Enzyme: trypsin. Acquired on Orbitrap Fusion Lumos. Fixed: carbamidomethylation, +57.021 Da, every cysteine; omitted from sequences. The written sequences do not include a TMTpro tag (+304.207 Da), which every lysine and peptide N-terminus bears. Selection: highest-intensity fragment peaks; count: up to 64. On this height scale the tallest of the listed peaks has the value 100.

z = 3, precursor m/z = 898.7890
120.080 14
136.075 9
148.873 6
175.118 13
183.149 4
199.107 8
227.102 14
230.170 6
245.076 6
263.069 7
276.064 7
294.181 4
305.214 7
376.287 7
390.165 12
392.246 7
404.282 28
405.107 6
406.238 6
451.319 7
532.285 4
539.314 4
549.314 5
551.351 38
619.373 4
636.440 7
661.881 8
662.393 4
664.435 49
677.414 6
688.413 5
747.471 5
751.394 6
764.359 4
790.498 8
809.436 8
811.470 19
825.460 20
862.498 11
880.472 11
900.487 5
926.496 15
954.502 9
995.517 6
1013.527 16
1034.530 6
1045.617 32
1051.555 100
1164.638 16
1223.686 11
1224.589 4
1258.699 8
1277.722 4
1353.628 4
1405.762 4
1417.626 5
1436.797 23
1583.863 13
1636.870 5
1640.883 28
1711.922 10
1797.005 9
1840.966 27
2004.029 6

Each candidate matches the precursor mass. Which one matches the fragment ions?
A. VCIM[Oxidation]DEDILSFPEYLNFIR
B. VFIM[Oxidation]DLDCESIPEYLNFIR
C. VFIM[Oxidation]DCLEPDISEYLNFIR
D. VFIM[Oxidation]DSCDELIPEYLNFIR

D, i.e. VFIM[Oxidation]DSCDELIPEYLNFIR.

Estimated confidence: secure, 99%
Annotation:
- y8, 1051.555
- b3, 664.435
- b2, 551.351
- b1, 404.282
- y6, 825.460
- b4, 811.470
- y9, 1164.638
- b6, 1013.527
- b5, 926.496
- int PE, 227.102
- imm(F), 120.080
- y1, 175.118
- int PEY, 390.165
- b5-CH4SO, 862.498
- y7, 954.502
- imm(Y), 136.075
- int PE-CO, 199.107
- intact tag, 305.214
- a1, 376.287
- a3, 636.440
- int M[Oxidation]D, 263.069
- int CD, 276.064
- int CDE, 405.107
- y8-NH3, 1034.530
- int DE, 245.076
- b6-H2O, 995.517
- b4-CH4SO, 747.471
- y4, 549.314
- b9, 1417.626
- b9-CH4SO, 1353.628
- y5, 662.393
- y18+++, 764.359
- y10, 1277.722
- b8-CH4SO, 1224.589
- y4-NH3, 532.285